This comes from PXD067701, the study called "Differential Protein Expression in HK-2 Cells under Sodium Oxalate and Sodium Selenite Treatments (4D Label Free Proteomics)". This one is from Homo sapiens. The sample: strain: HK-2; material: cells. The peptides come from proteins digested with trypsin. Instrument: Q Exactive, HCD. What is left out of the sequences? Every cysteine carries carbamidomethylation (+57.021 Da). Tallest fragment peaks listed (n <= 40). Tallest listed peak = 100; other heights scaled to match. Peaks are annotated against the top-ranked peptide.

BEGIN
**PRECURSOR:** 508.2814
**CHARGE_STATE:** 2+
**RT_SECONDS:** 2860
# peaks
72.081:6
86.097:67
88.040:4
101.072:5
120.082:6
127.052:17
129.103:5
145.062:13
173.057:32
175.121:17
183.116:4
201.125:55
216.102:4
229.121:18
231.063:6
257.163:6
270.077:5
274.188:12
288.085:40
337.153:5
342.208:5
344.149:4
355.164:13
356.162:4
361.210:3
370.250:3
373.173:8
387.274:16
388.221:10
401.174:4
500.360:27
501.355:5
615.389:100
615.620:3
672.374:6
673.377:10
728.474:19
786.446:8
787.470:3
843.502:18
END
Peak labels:
- y1, 175.121
- y2, 274.188
- y3, 387.274
- y4, 500.360
- y5, 615.389
- y6, 728.474
- y7, 843.502
- b2, 173.057
- b3, 288.085
- b4, 401.174
- y2-NH3, 257.163
- y3-NH3, 370.250
- b3-H2O, 270.077
- a2, 145.062
- a4, 373.173
- DI-CO internal, 201.125
- DI internal, 229.121
- DD internal, 231.063
- IDL internal, 342.208
- DDI internal, 344.149
- imm. V, 72.081
- imm. L/I, 86.097
- imm. D, 88.040
Potential peptides:
  GDDIDLIVR | 99%
PTMs: none | Theoretical neutral mass: 1014.5346 Da | Intensity explained: 81% | Observed mass: 1014.548 Da | Cleavage: one end was not made by the enzyme | Order not shown by the fragments: G1-D2